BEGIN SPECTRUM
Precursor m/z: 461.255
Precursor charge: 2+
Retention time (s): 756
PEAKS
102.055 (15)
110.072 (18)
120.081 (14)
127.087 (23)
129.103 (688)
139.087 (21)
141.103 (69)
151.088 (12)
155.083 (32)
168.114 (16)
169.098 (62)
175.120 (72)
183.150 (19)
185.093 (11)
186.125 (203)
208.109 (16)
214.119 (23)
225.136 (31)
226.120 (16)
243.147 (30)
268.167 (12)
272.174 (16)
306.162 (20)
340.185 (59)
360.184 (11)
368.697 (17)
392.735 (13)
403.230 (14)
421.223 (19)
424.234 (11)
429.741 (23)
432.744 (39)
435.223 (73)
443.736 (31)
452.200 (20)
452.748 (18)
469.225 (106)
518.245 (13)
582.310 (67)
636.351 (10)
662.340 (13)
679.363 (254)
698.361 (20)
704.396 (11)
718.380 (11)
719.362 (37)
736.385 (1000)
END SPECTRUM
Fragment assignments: {"GP-CO internal": 127.087, "GP internal": 155.083, "b2-H2O": 168.114, "b2-NH3": 169.098, "y1": 175.120, "b2": 186.125, "b3-H2O": 225.136, "b3-NH3": 226.120, "b3": 243.147, "GPI internal": 268.167, "y2": 306.162, "y5++": 340.185, "y6-NH3++": 360.184, "y6++": 368.697, "y7-NH3++": 424.234, "y7++": 432.744, "y3-NH3": 452.200, "y3": 469.225, "y4": 582.310, "y5-NH3": 662.340, "y5": 679.363, "y6-NH3": 719.362, "y6": 736.385}
Peptide matches:
- GKGPIYMR	secure, 99%
Modifications: none; Elemental formula: C41H68N12O10S; Cleavages seen: 7 of 7; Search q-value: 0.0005; Protein: Adenylylsulfate reductase subunit A (SAMN02745219_03058, A0A1M6L506); Position in protein: 313-320; Precursor neutral mass: 920.495 Da

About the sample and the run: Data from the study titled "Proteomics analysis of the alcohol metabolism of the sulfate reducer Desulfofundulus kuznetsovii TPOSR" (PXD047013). Sampled organism(s): Desulfofundulus sp. TPOSR. Digestion enzyme: trypsin. Instrument: Orbitrap Exploris 480; fragmentation: HCD.